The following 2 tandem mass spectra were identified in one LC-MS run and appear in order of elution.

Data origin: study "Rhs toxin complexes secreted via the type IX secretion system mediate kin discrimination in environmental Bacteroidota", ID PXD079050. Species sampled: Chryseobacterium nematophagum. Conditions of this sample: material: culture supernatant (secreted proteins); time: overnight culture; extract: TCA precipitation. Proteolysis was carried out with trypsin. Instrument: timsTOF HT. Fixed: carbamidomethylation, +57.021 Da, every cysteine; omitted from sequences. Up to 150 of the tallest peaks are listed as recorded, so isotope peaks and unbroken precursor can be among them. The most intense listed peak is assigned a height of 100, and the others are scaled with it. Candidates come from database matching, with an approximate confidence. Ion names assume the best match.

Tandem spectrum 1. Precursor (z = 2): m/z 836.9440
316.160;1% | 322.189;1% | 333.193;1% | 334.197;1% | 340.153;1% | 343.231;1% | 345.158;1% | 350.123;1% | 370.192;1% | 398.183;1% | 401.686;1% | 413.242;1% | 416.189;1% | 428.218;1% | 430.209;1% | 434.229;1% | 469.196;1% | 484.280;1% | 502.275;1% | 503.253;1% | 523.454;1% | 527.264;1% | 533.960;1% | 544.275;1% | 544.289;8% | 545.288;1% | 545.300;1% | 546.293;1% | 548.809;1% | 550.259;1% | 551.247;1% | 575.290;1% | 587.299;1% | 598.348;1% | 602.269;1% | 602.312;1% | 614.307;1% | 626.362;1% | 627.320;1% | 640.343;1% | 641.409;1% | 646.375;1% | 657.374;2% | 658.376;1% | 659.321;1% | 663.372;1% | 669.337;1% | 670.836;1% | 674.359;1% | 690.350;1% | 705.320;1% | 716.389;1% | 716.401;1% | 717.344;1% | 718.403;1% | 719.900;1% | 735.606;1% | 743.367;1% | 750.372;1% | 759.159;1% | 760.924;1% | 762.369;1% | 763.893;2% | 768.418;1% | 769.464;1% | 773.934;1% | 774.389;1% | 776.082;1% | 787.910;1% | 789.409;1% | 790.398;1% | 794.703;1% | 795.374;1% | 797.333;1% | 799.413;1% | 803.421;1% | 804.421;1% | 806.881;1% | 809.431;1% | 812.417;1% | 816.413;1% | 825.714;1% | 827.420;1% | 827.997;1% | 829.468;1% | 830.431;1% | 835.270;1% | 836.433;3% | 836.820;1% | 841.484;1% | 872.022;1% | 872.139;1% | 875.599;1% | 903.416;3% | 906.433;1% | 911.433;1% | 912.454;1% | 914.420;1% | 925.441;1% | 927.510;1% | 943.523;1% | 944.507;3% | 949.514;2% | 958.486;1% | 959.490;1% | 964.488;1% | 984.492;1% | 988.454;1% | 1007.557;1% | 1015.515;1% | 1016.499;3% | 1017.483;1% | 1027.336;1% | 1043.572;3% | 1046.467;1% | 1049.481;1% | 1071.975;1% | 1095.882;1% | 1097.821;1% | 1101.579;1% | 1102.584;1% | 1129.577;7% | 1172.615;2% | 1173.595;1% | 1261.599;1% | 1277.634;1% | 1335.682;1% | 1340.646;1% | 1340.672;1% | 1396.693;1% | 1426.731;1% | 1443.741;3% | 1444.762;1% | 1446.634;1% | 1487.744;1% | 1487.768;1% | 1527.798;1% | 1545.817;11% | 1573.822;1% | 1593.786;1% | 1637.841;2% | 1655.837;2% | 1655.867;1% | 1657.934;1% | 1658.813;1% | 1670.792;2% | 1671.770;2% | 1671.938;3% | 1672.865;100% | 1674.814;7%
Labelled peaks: precursor+ = 1672.865; y_4+ = 544.289; b_10+ = 1129.577; b_8+ = 903.416; b_9+ = 1016.499; y_5+ = 657.374; y_5+ isotope = 658.376; y_2+ = 333.193; b_12+ = 1340.672; y_5-NH3+ = 640.343; y_4+ isotope = 545.288; b_12++ = 670.836; y_4-NH3+ = 527.264; y_3-NH3+ = 430.209
Match: MFRDPANALLPNWK
Reliability: probable
Precursor error: +10.7 ppm
Matched intensity: 50%
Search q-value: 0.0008
Protein's organism: Chryseobacterium nematophagum
Probable second peptide in the scan: GAPLYEVDIEQLQAK, 2+, precursor 837.45. Ions: y_8+ = 944.507; b_9+ = 958.486; y_9+ = 1043.572; y_10+ = 1172.615; y_11+ = 1335.682; y_13+ = 1545.817

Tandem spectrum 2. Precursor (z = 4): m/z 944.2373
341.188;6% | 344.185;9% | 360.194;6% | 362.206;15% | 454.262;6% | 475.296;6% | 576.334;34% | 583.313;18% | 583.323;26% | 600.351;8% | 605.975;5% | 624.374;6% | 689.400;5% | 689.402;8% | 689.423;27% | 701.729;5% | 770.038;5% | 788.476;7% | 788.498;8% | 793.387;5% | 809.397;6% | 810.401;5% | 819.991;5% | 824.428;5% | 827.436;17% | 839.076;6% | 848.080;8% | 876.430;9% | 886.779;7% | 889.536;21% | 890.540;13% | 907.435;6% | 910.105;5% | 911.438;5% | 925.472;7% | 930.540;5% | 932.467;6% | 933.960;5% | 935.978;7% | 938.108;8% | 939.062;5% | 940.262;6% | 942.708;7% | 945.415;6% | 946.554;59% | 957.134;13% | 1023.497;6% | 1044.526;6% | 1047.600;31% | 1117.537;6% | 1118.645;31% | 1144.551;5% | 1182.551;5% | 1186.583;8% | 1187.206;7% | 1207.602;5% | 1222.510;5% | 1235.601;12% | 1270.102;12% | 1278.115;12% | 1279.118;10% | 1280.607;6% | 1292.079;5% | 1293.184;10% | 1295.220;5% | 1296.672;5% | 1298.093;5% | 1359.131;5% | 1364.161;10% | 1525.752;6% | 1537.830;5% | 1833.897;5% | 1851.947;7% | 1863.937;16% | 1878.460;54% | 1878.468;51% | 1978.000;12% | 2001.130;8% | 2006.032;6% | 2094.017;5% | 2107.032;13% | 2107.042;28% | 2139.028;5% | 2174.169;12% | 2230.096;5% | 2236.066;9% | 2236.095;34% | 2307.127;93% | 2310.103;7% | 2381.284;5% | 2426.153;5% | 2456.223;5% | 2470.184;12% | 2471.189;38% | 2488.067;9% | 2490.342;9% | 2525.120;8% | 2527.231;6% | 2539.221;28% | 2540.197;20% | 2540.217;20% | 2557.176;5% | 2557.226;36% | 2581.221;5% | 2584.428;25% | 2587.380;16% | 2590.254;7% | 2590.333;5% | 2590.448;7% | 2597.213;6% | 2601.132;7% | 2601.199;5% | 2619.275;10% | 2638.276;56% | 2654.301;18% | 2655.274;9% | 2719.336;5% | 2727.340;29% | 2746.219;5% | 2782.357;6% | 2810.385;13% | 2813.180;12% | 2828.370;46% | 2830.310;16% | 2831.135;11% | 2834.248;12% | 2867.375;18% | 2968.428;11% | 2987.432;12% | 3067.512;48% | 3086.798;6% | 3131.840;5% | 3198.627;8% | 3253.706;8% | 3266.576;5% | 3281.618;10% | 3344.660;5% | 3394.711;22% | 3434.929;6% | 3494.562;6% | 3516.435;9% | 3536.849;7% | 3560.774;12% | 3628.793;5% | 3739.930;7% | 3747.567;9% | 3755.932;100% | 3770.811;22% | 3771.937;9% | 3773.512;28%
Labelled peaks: b_21+ = 2307.127; y_9+ = 946.554; b_24-H2O+ = 2638.276; b_29-H2O+ = 3067.512; b_26+ = 2828.370; b_23+ = 2557.226; y_5+ = 576.334; b_20+ = 2236.095; y_10+ = 1047.600; y_11+ = 1118.645; b_25+ = 2727.340; b_23-H2O+ = 2539.221; b_19+ = 2107.042; y_6+ = 689.423; b_32-H2O+ = 3394.711; y_8+ = 889.536; b_23-H2O+ isotope = 2540.217; b_27-H2O+ = 2867.375; y_3+ = 362.206; b_26-H2O+ = 2810.385; y_8+ isotope = 890.540; b_22+ = 2470.184; b_22++ = 1235.601; b_18+ = 1978.000; b_23-H2O++ = 1270.102; b_28-H2O+ = 2968.428; b_31-H2O+ = 3281.618; b_25++ = 1364.161; b_16++ = 876.430; b_30+ = 3198.627; y_7+ = 788.498; y_12-H2O++ = 600.351; y_4+ = 475.296; y_29+++ = 1044.526; y_34-NH3+ = 3628.793
Match: KVDENGNPIRNENGDVILEEAYSVATGTVLTINTK
Reliability: confident
Precursor error: +2.2 ppm
Matched intensity: 42%
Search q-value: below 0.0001
Protein's organism: Chryseobacterium nematophagum